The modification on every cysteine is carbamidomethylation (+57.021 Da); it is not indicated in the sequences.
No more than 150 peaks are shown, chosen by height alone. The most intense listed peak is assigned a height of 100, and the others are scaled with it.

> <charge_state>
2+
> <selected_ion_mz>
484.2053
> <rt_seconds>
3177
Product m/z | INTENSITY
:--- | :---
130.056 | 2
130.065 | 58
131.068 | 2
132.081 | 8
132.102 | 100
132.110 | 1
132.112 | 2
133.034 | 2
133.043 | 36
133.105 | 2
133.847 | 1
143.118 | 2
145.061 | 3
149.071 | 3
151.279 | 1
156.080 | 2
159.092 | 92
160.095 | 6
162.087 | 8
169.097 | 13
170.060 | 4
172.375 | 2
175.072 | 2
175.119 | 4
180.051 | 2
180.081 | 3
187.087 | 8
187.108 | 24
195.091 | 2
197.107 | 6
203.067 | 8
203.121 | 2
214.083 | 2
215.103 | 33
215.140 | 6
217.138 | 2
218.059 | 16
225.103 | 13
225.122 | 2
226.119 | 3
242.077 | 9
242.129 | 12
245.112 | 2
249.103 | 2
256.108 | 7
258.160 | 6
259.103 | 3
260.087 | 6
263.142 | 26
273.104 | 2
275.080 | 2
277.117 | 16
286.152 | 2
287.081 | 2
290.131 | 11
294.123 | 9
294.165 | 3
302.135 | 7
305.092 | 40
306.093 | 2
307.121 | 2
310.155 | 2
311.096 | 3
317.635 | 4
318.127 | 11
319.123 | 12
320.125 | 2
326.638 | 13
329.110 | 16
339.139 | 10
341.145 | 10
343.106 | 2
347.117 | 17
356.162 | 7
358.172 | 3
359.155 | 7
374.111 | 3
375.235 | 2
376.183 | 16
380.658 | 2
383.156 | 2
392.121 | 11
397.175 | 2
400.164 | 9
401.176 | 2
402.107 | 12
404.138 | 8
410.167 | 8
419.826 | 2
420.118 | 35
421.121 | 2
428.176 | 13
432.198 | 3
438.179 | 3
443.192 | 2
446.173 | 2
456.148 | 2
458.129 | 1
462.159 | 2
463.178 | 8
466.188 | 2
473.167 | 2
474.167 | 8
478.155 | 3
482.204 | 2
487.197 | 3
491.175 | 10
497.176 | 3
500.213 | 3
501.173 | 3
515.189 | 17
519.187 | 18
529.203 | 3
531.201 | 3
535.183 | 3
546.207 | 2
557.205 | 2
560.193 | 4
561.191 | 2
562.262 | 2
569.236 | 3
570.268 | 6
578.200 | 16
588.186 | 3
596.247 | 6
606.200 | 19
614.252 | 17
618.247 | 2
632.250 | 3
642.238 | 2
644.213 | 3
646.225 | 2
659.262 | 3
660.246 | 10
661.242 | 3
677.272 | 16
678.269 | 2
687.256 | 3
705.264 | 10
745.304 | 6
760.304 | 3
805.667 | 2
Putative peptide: VDSGCWML (confidence 0.98)
Modified residues: only the fixed ones; Error: +2.2 ppm; Share of listed intensity explained: 43%; Observed mass: 966.396 Da; Peptide ends: one end was not made by the enzyme; Order not fixed by the main ion series: V1-D2
Ion assignments: 132.102 y1, 133.043 imm(C(cam)), 159.092 imm(W), 160.095 imm(W) isotope, 187.108 a2, 215.103 b2, 242.077 internal-DSG-H2O, 260.087 internal-DSG, 263.142 y2, 287.081 internal-SGC-H2O, 302.135 b3, 305.092 internal-SGC, 306.093 internal-SGC isotope, 341.145 b4-H2O, 359.155 b4, 404.138 internal-GCW, 420.118 internal-DSGC, 421.121 internal-DSGC isotope, 478.155 internal-CWM, 501.173 b5-H2O, 519.187 b5, 535.183 internal-GCWM, 677.272 a6, 687.256 b6-H2O, 705.264 b6

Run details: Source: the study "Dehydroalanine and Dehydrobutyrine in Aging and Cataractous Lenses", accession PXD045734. The sample material stems from Homo sapiens. The study quantifies dehydroalanine and dehydrobutyrine modifications on human lens proteins as a function of donor age and age-related nuclear cataract. Lenses from donors of different age groups, with or without cataract, were dissected into regions and fractionated by solubility before label-free proteomics. Conditions of this sample: material: lens fiber cells; extract: urea-insoluble fraction; lens region: inner nucleus. The digest was prepared with trypsin. Run on Q Exactive, fragmented with HCD.